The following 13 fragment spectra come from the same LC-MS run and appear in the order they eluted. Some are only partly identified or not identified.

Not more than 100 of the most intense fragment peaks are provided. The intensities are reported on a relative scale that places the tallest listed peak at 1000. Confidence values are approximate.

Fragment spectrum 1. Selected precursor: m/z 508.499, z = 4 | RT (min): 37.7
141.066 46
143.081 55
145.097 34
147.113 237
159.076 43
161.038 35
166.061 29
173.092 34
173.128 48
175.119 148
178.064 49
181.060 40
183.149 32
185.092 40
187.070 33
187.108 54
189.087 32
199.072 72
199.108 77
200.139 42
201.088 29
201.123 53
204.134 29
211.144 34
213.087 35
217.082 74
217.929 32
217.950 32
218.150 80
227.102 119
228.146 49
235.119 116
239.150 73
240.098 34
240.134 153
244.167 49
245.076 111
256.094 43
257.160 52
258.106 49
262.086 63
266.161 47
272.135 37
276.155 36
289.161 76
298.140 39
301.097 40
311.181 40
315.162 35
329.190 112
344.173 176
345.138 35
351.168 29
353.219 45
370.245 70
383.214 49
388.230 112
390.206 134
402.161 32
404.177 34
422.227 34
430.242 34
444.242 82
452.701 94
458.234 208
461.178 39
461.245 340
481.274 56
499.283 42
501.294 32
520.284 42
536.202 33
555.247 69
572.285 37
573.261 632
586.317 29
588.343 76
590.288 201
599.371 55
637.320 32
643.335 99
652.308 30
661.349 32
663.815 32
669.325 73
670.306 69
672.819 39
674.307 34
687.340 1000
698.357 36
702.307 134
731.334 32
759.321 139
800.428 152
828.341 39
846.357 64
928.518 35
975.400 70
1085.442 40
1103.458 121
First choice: KAT[Formyl]EDEGSEQKIPEATNR
Estimated confidence: weak
Runners-up: [Formyl]-KATEDEGSEQKIPEATNR [very weak]; KATEDEGS[Formyl]EQKIPEATNR [very weak]
Positional isomers that this scan does not fully resolve.
Protein's organism: Homo sapiens
Annotation (top candidate): 175.119 y1; 289.161 y2; 390.206 y3; 461.245 y4; 590.288 y5; 687.340 y6; 344.173 y6^2+; 800.428 y7; 928.518 y8; 200.139 b2; 573.261 b5; 702.307 b6; 759.321 b7; 846.357 b8; 975.400 b9; 1103.458 b10; 672.819 b12^2+; 272.135 y2-NH3; 572.285 y5-H2O; 669.325 y6-H2O; 670.306 y6-NH3; 520.284 y9-NH3^2+; 555.247 b5-H2O; 828.341 b8-H2O; 1085.442 b10-H2O; 663.815 b12-H2O^2+; 145.097 internal-AT-CO; 159.076 internal-EG-CO; 173.092 internal-AT; 183.149 internal-IP-CO; 187.070 internal-EG; 189.087 internal-SE-CO; 199.072 internal-SE-H2O; 199.108 internal-PE-CO; 201.088 internal-AT[Formyl]; 211.144 internal-IP; 217.082 internal-SE; 227.102 internal-PE; 240.098 internal-EQ-H2O; 245.076 internal-ED; 257.160 internal-QK; 258.106 internal-EQ; 298.140 internal-PEA; 345.138 internal-SEQ; 370.245 internal-QKI; 402.161 internal-GSEQ; 499.283 internal-EQKI

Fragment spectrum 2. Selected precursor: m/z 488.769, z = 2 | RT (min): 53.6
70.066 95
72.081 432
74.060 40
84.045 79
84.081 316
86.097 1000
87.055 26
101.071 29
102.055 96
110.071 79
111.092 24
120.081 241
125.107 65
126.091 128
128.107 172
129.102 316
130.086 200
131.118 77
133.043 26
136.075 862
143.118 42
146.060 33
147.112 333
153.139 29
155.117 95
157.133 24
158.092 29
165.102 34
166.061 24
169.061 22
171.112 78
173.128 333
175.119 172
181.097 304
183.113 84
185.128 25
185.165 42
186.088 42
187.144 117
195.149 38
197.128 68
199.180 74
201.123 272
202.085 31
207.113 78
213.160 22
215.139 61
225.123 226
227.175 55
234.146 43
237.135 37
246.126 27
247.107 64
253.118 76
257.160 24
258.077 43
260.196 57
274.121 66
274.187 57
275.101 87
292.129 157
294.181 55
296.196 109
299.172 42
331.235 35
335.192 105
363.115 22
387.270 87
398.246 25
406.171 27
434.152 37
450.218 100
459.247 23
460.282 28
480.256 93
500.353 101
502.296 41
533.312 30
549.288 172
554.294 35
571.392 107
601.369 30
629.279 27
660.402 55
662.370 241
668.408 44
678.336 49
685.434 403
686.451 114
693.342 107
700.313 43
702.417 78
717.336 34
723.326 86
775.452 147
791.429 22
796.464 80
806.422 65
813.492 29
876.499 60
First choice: [Acetyl]-KLC[Carbamidomethyl]MAALK
Estimated confidence: weak
Runners-up: K[Acetyl]LC[Carbamidomethyl]MAALK [very weak]
Positional isomers that this scan does not fully resolve.
Annotation (top candidate): 147.112 y1; 260.196 y2; 331.235 y3; 533.312 y5; 693.342 y6; 806.422 y7; 171.112 b1; 717.336 b6; 129.102 y1-H2O; 130.086 y1-NH3; 629.279 b5-NH3; 700.313 b6-NH3; 143.118 a1; 480.256 parent-NH3^2+; 84.081 imm K-NH3; 86.097 imm L/I; 133.043 imm C(cam)

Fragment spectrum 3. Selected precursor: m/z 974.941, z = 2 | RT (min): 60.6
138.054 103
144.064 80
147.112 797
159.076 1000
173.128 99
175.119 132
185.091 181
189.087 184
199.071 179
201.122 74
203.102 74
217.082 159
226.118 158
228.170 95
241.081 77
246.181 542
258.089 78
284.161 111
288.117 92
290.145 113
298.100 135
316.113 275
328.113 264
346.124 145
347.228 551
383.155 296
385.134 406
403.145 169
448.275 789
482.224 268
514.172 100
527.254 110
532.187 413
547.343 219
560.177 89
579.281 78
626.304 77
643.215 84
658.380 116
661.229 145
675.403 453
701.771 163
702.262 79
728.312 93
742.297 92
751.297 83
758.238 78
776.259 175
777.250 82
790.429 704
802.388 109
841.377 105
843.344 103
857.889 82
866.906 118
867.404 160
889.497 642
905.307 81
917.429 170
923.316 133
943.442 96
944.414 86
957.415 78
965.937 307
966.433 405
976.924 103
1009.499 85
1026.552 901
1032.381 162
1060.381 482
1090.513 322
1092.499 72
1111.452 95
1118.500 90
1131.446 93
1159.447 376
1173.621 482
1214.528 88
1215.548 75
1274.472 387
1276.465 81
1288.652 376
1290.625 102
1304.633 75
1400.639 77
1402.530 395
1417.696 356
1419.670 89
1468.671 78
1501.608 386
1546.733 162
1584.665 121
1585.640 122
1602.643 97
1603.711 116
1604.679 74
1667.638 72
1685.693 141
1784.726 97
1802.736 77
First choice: DTE[Carbamidomethyl]EEDFHVDQVTTVK
Estimated confidence: moderate
Runners-up: DTEE[Carbamidomethyl]EDFHVDQVTTVK [very weak]
Positional isomers that this scan does not fully resolve.
Annotation (top candidate): 147.112 y1; 246.181 y2; 347.228 y3; 448.275 y4; 547.343 y5; 675.403 y6; 790.429 y7; 889.497 y8; 1026.552 y9; 1173.621 y10; 1288.652 y11; 1417.696 y12; 1546.733 y13; 866.906 y14^2+; 917.429 y15^2+; 217.082 b2; 403.145 b3; 532.187 b4; 661.229 b5; 776.259 b6; 923.316 b7; 1060.381 b8; 1159.447 b9; 1274.472 b10; 1402.530 b11; 701.771 b11^2+; 1501.608 b12; 751.297 b12^2+; 1602.643 b13; 228.170 y2-H2O; 658.380 y6-NH3; 857.889 y14-H2O^2+; 199.071 b2-H2O; 385.134 b3-H2O; 514.172 b4-H2O; 643.215 b5-H2O; 758.238 b6-H2O; 905.307 b7-H2O; 742.297 b12-H2O^2+; 1585.640 b13-NH3; 1685.693 b14-H2O; 843.344 b14-H2O^2+; 189.087 a2; 1032.381 a8; 965.937 parent-H2O^2+; 966.433 parent-NH3^2+; 173.128 internal-VT-CO; 185.091 internal-TT-H2O; 201.122 internal-VT; 203.102 internal-TT; 288.117 internal-TE[Carbamidomethyl]; 298.100 internal-E[Carbamidomethyl]E-H2O; 316.113 internal-E[Carbamidomethyl]E; 867.404 y14^2+ isotope

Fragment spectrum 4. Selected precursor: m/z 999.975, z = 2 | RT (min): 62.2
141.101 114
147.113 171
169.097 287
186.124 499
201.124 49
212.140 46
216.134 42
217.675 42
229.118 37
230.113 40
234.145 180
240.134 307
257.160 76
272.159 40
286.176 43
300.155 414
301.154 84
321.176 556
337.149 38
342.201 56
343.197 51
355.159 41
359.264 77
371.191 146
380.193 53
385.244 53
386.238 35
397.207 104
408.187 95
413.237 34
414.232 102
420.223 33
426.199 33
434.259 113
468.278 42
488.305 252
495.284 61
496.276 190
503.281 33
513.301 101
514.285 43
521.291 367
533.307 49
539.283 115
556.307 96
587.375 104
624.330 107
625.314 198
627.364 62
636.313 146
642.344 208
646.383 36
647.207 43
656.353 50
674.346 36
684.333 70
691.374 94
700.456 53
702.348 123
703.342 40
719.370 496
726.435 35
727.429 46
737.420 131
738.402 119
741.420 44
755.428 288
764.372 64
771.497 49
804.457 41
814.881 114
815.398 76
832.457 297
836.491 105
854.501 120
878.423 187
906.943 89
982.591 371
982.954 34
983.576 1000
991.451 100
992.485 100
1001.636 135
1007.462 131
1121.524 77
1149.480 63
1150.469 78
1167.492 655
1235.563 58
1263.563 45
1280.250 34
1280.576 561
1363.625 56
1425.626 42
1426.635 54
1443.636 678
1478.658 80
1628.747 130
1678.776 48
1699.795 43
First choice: ADLAK[Carbamidomethyl]YIC[Carbamidomethyl]ENQDSISSK
Estimated confidence: strong
Modifications: carbamidomethylation on K5 and carbamidomethylation on C8 | Share of listed intensity explained: 53% | Protein's organism: Homo sapiens | Residues whose order the peaks leave open: A1-D2
Annotation: 147.113 y1; 234.145 y2; 321.176 y3; 434.259 y4; 521.291 y5; 636.313 y6; 764.372 y7; 878.423 y8; 1007.462 y9; 1167.492 y10; 1280.576 y11; 1443.636 y12; 1628.747 y13; 814.881 y13^2+; 1699.795 y14; 906.943 y15^2+; 300.155 b3; 371.191 b4; 556.307 b5; 719.370 b6; 832.457 b7; 992.485 b8; 1121.524 b9; 1235.563 b10; 1363.625 b11; 1478.658 b12; 1678.776 b14; 216.134 y2-H2O; 503.281 y5-H2O; 1149.480 y10-H2O; 1150.469 y10-NH3; 1263.563 y11-NH3; 1425.626 y12-H2O; 539.283 b5-NH3; 702.348 b6-NH3; 272.159 a3; 343.197 a4; 691.374 a6; 804.457 a7; 991.451 parent-NH3^2+; 201.124 internal-SI; 229.118 internal-DL; 257.160 internal-AK[Carbamidomethyl]; 420.223 internal-AK[Carbamidomethyl]Y; 533.307 internal-LAK[Carbamidomethyl]Y; 1426.635 y12-H2O isotope

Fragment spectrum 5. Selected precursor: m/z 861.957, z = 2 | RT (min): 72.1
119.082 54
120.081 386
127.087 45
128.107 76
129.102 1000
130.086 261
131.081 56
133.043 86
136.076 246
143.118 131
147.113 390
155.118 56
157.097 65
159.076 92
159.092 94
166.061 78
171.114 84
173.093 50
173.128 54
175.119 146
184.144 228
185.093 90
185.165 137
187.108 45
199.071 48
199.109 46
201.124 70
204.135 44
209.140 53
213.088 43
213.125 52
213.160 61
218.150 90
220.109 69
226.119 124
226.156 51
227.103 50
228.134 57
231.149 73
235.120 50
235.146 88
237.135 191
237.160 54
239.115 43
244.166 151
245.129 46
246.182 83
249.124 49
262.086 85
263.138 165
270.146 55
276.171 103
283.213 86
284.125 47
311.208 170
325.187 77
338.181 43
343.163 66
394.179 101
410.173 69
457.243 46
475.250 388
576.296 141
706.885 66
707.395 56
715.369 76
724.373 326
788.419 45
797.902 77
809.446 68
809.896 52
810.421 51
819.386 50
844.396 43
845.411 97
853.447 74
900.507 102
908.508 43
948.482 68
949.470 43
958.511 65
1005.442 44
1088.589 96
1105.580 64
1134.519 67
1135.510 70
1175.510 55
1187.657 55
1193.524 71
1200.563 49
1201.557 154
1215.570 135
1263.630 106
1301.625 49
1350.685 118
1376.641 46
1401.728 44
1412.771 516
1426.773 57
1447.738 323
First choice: KFPSGTFEQVS[Formyl]QLVK
Estimated confidence: moderate
Annotation: 147.113 y1; 246.182 y2; 958.511 y8; 1105.580 y9; 1350.685 y12; 1447.738 y13; 724.373 y13^2+; 797.902 y14^2+; 276.171 b2; 129.102 y1-H2O; 130.086 y1-NH3; 715.369 y13-H2O^2+; 853.447 parent-NH3^2+; 343.163 internal-QVS[Formyl]; 120.081 imm F

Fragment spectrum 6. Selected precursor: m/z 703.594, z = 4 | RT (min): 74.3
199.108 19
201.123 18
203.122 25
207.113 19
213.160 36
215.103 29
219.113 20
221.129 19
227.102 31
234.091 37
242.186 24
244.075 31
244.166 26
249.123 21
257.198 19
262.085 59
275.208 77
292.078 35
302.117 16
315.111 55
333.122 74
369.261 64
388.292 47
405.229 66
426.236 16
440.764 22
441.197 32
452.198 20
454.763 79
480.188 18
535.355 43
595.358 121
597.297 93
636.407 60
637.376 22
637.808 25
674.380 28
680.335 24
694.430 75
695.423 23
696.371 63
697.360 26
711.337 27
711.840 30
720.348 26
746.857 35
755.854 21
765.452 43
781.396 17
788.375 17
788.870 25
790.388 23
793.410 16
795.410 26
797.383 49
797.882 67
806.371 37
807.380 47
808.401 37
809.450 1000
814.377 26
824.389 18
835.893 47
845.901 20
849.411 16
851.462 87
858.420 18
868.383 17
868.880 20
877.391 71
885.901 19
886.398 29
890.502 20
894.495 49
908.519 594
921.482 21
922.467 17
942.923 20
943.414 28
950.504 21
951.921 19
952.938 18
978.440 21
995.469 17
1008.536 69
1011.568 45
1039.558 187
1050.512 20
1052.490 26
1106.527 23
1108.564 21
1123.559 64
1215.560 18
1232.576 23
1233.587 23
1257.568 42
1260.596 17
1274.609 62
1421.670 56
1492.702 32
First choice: unknown

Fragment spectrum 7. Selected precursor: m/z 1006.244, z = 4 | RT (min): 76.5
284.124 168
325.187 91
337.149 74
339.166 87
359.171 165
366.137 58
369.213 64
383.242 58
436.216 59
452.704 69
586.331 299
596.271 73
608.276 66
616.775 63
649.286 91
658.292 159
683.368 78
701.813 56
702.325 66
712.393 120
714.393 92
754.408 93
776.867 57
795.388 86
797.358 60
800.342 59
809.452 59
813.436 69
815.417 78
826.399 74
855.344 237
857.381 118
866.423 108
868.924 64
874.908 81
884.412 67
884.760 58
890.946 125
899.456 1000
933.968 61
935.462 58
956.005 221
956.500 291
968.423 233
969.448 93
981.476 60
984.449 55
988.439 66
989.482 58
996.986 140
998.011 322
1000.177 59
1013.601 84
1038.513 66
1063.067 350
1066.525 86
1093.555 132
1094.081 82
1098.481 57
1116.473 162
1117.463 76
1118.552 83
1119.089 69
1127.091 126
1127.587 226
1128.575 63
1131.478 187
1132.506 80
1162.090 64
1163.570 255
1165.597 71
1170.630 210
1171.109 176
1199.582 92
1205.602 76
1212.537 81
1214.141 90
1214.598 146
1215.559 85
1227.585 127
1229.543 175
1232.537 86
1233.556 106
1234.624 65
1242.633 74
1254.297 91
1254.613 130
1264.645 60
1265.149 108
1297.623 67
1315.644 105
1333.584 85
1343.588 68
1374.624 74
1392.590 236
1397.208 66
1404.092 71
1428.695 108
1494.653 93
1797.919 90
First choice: NFPPSQDASGDLYTTSSQLTLPATQC[Carbamidomethyl]LAGK[Acetyl]SVTC[Carbamidomethyl]HVK
Estimated confidence: very weak
Annotation: 383.242 y3; 1128.575 y10; 956.500 y17^2+; 1127.587 y20^2+; 1171.109 y21^2+; 1214.598 y22^2+; 1265.149 y23^2+; 1315.644 y24^2+; 1397.208 y25^2+; 1254.297 y35^3+; 359.171 b3; 857.381 b8; 1116.473 b11; 1229.543 b12; 1392.590 b13; 890.946 y16-H2O^2+; 998.011 y18-H2O^2+; 1119.089 y20-NH3^2+; 1162.090 y21-H2O^2+; 1205.602 y22-H2O^2+; 1212.537 b12-NH3; 1374.624 b13-H2O; 596.271 internal-PPSQDA

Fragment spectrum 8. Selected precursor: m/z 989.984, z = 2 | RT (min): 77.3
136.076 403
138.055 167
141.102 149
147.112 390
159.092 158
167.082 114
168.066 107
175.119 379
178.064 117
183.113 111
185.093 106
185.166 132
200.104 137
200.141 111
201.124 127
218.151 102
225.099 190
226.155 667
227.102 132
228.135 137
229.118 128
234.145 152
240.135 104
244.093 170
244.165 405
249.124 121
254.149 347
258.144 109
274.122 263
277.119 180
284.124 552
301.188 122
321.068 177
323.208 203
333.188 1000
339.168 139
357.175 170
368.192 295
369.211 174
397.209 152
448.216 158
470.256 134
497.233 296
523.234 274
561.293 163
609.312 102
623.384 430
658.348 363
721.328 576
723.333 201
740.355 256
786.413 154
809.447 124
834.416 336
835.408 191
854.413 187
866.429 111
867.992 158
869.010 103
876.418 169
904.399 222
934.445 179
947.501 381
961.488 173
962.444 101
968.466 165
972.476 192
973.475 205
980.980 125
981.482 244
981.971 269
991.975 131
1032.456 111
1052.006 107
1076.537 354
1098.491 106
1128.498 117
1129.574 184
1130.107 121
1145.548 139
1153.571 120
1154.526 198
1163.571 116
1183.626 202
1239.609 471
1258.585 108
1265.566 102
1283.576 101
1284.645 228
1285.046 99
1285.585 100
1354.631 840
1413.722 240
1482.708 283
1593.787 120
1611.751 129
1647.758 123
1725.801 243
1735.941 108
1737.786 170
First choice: [Delta:H(2)C(2)]-NLNEKDYELLC[Carbamidomethyl]LDGTR
Estimated confidence: strong
Modifications: an acetaldehyde adduct on the N-terminus and carbamidomethylation on C11 | Share of listed intensity explained: 48% | Protein's organism: Homo sapiens | Residues whose order the peaks leave open: N1-L2, G14-T15
Annotation: 175.119 y1; 333.188 y3; 448.216 y4; 561.293 y5; 721.328 y6; 834.416 y7; 947.501 y8; 1076.537 y9; 1239.609 y10; 1354.631 y11; 1482.708 y12; 1611.751 y13; 1725.801 y14; 254.149 b2; 368.192 b3; 497.233 b4; 740.355 b6; 1032.456 b8; 1145.548 b9; 1593.787 y13-H2O; 854.413 y14-H2O^2+; 723.333 b6-NH3; 226.155 a2; 980.980 parent-H2O^2+; 981.482 parent-NH3^2+; 200.141 internal-LN-CO; 201.124 internal-LD-CO; 228.135 internal-LN; 229.118 internal-LD; 240.135 internal-EK-H2O; 244.093 internal-NE; 258.144 internal-EK; 274.122 internal-LC[Carbamidomethyl]; 339.168 internal-LNE-H2O; 357.175 internal-LNE; 136.076 imm Y

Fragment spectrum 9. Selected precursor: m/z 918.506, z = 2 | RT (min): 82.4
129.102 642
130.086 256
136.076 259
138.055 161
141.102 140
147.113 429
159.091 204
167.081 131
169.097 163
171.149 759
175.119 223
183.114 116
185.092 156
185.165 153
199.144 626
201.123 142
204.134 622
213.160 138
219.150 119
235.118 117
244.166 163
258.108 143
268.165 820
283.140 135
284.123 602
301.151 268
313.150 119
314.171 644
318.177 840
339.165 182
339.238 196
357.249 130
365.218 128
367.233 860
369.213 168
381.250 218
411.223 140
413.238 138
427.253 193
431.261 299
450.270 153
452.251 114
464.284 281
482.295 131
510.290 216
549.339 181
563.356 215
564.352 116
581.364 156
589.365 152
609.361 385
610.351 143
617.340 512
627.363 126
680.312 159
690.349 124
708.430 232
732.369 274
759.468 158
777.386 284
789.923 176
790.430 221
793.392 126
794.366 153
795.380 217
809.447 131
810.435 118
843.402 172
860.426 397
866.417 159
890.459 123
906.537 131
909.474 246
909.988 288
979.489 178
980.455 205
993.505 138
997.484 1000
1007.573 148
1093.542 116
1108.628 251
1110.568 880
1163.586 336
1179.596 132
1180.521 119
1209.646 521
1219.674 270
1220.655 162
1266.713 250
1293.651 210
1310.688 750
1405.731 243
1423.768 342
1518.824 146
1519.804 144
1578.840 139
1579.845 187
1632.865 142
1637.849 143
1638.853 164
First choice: VVS[Formyl]VLTVLHQDWLNGK
Estimated confidence: strong
Modifications: formylation on S3 | Share of listed intensity explained: 53% | Residues whose order the peaks leave open: none
Annotation: 147.113 y1; 204.134 y2; 318.177 y3; 431.261 y4; 617.340 y5; 732.369 y6; 860.426 y7; 997.484 y8; 1110.568 y9; 1209.646 y10; 1310.688 y11; 1423.768 y12; 1637.849 y14; 199.144 b2; 314.171 b3; 413.238 b4; 1219.674 b11; 1518.824 b13; 1632.865 b14; 129.102 y1-H2O; 130.086 y1-NH3; 301.151 y3-NH3; 843.402 y7-NH3; 980.455 y8-NH3; 1093.542 y9-NH3; 1293.651 y11-NH3; 810.435 y14-H2O^2+; 609.361 b6-H2O; 708.430 b7-H2O; 171.149 a2; 909.988 parent-NH3^2+; 183.114 internal-TV-H2O; 185.165 internal-VL-CO; 201.123 internal-TV; 213.160 internal-VL; 427.253 internal-VS[Formyl]VL; 159.091 imm W; 1638.853 y14 isotope

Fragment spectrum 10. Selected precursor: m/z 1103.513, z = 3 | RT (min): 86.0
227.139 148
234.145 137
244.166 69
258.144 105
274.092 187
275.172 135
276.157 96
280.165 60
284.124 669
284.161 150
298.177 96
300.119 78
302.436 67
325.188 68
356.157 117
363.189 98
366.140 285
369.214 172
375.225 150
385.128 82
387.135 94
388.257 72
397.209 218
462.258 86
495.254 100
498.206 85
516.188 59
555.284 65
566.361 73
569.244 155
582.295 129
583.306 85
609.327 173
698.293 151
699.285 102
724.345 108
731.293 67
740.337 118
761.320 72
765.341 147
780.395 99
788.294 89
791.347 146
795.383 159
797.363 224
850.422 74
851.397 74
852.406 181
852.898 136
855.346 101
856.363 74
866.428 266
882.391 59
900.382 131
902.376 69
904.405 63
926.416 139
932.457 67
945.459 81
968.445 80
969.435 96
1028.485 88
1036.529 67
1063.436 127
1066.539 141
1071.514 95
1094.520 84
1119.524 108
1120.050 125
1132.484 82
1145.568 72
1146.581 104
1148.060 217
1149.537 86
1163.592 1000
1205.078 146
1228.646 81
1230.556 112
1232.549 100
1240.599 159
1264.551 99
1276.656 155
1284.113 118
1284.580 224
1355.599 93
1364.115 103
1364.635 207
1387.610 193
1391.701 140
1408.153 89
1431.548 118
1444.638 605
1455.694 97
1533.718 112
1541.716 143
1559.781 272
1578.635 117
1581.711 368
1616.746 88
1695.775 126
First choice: [Delta:H(2)C(2)]-SLGPNSC[Carbamidomethyl]SANGPGLYLIHGPNLYC[Carbamidomethyl]YSDVEK
Estimated confidence: strong
Modifications: an acetaldehyde adduct on the N-terminus, carbamidomethylation on C7 and carbamidomethylation on C24 | Share of listed intensity explained: 27% | Protein's organism: Homo sapiens | Residues whose order the peaks leave open: S1-L2, P4-N5, G11-I17, P20-L22, Y25-D27, E29-K30
Annotation: 276.157 y2; 375.225 y3; 740.337 y6; 1063.436 y8; 1387.610 y11; 1444.638 y12; 1581.711 y13; 791.347 y13^2+; 1148.060 y20^2+; 1240.599 y22^2+; 1284.113 y23^2+; 1364.115 y24^2+; 1541.716 y28^2+; 227.139 b2; 284.161 b3; 495.254 b5; 582.295 b6; 900.382 b9; 1205.078 b23^2+; 258.144 y2-H2O; 1355.599 y24-NH3^2+; 882.391 b9-H2O; 325.188 internal-PNL; 356.157 internal-GPNS

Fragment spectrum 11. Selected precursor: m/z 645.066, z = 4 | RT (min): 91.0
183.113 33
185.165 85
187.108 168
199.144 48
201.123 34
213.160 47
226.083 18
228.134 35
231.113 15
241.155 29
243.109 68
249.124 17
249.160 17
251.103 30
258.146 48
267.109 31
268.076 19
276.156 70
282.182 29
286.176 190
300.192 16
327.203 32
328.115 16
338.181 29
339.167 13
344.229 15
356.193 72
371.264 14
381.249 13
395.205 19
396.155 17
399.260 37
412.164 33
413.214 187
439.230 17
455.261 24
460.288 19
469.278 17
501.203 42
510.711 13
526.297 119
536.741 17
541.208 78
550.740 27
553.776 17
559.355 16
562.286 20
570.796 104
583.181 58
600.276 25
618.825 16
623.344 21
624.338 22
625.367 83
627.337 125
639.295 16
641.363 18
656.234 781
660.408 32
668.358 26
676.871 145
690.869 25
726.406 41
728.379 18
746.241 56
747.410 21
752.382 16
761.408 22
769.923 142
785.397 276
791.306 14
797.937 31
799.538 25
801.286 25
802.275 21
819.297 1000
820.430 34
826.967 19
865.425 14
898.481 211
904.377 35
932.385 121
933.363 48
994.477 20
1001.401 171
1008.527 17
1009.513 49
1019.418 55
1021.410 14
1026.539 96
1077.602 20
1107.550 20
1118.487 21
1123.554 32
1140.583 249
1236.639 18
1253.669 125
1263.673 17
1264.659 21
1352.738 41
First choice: unassigned

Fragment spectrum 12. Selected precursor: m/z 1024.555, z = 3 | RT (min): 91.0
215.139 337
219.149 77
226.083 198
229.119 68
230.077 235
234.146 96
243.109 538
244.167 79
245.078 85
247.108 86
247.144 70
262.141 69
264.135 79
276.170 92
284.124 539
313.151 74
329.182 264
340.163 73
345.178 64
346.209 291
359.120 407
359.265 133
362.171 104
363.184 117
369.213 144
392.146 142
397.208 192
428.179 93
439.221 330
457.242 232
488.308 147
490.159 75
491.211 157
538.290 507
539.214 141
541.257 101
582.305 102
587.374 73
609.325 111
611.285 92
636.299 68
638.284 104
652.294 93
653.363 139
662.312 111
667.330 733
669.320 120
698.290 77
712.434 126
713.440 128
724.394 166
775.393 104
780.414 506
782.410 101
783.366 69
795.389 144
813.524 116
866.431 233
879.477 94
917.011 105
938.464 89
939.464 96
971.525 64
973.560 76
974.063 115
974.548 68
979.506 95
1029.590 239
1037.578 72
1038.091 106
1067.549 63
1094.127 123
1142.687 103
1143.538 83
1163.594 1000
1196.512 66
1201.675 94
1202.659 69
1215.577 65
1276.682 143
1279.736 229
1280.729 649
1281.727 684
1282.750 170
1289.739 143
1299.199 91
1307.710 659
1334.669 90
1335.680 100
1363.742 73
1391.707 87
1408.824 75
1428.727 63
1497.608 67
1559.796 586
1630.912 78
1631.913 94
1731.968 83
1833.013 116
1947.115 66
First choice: TLNQPDSQLQLTTGNGLFLSEGLK[Trimethyl]LVDK
Estimated confidence: very weak
Annotation: 262.141 y2; 1947.115 y18; 974.063 y18^2+; 1038.091 y19^2+; 215.139 b2; 329.182 b3; 457.242 b4; 669.320 b6; 1363.742 y25-NH3^2+; 652.294 b6-NH3

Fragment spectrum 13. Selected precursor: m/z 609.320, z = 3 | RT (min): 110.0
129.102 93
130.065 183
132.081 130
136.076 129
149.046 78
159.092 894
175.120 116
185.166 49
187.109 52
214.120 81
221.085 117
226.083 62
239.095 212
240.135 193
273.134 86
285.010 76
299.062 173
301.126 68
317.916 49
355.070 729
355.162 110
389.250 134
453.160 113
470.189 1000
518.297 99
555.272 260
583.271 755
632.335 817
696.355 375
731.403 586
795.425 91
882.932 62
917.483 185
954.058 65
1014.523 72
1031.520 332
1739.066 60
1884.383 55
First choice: [Delta:H(2)C(2)]-VNDDIIVNWVNETLR
Estimated confidence: strong
Modifications: an acetaldehyde adduct on the N-terminus | Share of listed intensity explained: 67% | Protein's organism: Homo sapiens | Residues whose order the peaks leave open: V1-N2, T13-L14
Annotation: 175.120 y1; 389.250 y3; 518.297 y4; 632.335 y5; 731.403 y6; 917.483 y7; 1031.520 y8; 240.135 b2; 355.162 b3; 470.189 b4; 583.271 b5; 696.355 b6; 795.425 b7; 453.160 b4-NH3; 214.120 internal-VN; 159.092 imm W

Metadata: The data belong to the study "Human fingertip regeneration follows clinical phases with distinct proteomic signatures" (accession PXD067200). Source species: Homo sapiens. The proteins underwent trypsin digestion. Spectra were acquired on Q Exactive HF.